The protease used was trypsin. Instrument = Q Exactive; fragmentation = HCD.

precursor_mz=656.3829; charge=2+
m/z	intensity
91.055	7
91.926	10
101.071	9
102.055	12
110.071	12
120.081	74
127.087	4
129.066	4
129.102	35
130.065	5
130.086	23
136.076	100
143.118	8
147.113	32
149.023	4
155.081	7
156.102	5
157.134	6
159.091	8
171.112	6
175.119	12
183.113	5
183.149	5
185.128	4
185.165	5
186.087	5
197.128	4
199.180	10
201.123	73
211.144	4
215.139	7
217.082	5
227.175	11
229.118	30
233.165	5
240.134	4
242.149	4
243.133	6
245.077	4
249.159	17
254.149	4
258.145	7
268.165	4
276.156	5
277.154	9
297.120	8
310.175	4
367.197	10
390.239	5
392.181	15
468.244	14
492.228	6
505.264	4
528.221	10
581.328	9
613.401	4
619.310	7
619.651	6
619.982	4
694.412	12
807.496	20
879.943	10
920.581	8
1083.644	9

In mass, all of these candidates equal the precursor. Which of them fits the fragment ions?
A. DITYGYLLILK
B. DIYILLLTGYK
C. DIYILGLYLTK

Pick B, DIYILLLTGYK. b and y ions matched in the spectrum: 3 for A, 12 for B and 8 for C.

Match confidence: secure
What each peak is: imm(Y) at 136.076, a2 at 201.123, y1-H2O at 129.102, y1 at 147.113, b2 at 229.118, y1-NH3 at 130.086, y7 at 807.496, IY-CO internal at 249.159, b3 at 392.181, y4 at 468.244, y6 at 694.412, IL internal at 227.175, y3 at 367.197, IL-CO internal at 199.180, y9 at 1083.644, IY internal at 277.154, y5 at 581.328, y8 at 920.581, LT internal at 215.139, IYI internal at 390.239, b4 at 505.264, LT-H2O internal at 197.128, y2 at 310.175